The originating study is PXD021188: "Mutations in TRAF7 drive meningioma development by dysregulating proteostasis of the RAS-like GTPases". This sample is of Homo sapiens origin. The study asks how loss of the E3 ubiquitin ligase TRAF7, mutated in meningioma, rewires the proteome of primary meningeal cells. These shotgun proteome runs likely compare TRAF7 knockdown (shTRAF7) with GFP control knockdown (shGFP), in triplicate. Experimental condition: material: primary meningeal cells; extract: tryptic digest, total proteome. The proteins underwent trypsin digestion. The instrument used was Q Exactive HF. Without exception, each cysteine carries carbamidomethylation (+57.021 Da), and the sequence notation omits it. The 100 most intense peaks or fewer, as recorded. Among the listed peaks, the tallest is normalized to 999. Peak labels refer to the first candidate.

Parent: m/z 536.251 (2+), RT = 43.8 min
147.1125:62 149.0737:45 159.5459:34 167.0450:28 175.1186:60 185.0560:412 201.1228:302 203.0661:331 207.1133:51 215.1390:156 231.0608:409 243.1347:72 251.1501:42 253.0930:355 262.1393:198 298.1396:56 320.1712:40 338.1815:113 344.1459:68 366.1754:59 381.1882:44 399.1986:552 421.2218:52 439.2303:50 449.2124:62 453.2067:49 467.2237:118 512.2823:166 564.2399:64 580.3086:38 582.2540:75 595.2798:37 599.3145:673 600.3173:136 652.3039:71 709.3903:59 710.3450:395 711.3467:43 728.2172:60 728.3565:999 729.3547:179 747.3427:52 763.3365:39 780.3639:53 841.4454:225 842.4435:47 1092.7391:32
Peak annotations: 728.3565: y6, 599.3145: y5, 399.1986: y3, 231.0608: b2, 710.3450: y6-H2O, 253.0930: internal-HD, 203.0661: a2, 201.1228: internal-SL, 841.4454: y7, 262.1393: y2, 729.3547: y6 iso1, 512.2823: y4, 215.1390: internal-IE-CO, 600.3173: y5 iso1, 467.2237: internal-ESLH, 338.1815: internal-SLH, 243.1347: internal-IE, 344.1459: b3, 147.1125: y1, 366.1754: internal-LHD, 421.2218: y7²⁺, 453.2067: internal-SLHD, 842.4435: y7 iso1, 381.1882: y3-H2O, 711.3467: y6-H2O iso1, 251.1501: internal-LH, 320.1712: internal-SLH-H2O
Candidate: DDIESLHDK (99%)
Modifications: none
Calculated monoisotopic mass: 1070.4880 Da
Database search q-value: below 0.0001
Protein: Cytoplasmic dynein 1 heavy chain 1 (DYNC1H1, Q14204)
Location: 614-622
Protein's organism: Homo sapiens
Observed mass: 1070.487 Da